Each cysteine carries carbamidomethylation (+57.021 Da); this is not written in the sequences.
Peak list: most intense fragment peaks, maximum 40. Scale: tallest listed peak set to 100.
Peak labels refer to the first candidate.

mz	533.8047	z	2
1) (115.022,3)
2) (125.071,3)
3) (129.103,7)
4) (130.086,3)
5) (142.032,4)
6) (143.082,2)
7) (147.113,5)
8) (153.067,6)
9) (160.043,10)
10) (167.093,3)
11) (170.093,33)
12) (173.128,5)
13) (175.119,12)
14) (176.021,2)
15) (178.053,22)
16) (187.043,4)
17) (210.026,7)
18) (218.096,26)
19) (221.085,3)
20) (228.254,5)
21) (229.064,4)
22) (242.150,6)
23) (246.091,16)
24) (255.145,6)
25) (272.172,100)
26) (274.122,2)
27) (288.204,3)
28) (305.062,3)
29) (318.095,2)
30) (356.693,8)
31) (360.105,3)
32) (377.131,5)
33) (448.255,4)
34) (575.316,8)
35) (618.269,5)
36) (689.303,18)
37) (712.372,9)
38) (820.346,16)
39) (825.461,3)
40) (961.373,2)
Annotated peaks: y1 (175.119) | y6 (712.372) | y6^2+ (356.693) | y5 (575.316) | b3 (242.150) | y7 (825.461) | y2 (288.204) | b2-H2O (125.071) | b2 (143.082)
Peptide matches:
- AAVIHGTELR (0.90)
Molecular formula: C46H79N15O14
Error: +1.6 ppm
Neutral mass: 1065.595 Da
Order not shown by the fragments: G6-E8
Probably co-isolated: NMMAACDPR [z=2] - b2 (246.091) | y2 (272.172) | b3 (377.131) | y5 (618.269) | y6 (689.303) | y7 (820.346)

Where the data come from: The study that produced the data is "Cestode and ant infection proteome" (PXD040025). Derived from Temnothorax nylanderi. The peptides result from digestion with trypsin. Fragmentation: HCD; instrument: Q Exactive HF.